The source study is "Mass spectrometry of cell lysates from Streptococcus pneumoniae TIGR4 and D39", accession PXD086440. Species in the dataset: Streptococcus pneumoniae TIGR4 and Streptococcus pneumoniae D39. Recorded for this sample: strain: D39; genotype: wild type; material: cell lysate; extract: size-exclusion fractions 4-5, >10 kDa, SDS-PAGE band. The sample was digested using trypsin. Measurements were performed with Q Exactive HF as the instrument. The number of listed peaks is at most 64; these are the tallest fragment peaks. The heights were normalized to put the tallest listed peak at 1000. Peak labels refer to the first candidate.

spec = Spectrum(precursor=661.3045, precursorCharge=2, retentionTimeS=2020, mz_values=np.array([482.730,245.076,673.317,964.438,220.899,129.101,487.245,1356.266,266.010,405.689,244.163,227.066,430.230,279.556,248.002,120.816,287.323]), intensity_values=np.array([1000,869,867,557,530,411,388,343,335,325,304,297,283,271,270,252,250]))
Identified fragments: {"129.101": "y1-18", "227.066": "b2-18", "245.076": "b2", "405.689": "y8^2+", "430.230": "y4", "482.730": "y10^2+", "487.245": "y5", "673.317": "y7", "964.438": "y10"}
Possible sequences:
  EDLPGHGEGPGEK	0.99
Modifications: none
Chemical formula: C55H84N16O22
Calculated mass: 1320.5946 Da
Error: -0.1 ppm
Cleavages seen: 6 of 12
Protein: dTDP-glucose 4,6-dehydratase (cps2N, Q04MA3)
Precursor neutral mass: 1320.594 Da